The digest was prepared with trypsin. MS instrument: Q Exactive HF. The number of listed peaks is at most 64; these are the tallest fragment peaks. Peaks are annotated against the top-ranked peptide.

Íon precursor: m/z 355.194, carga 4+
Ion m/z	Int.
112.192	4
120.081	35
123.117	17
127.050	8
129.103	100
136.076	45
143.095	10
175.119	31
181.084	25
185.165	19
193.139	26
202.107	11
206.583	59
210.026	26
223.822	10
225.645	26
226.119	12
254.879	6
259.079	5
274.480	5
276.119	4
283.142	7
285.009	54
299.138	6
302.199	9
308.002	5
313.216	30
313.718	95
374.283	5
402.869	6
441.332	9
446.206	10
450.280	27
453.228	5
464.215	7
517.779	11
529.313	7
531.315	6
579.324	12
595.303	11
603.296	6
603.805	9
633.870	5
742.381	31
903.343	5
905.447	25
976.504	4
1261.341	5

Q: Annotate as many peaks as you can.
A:
ion	m/z
F immonium	120.081
Y immonium	136.076
y1+	175.119
a2+	185.165
y3++	225.645
y3+	450.280
y6++	453.228
internal-GDKY	464.215
y4+	579.324
y9++	603.296
y5+	742.381
y6+	905.447

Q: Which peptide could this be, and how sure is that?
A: VIGDKYYEFKR
Confidence: 99%

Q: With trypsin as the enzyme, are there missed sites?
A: The peptide has 2, after K5 and K10.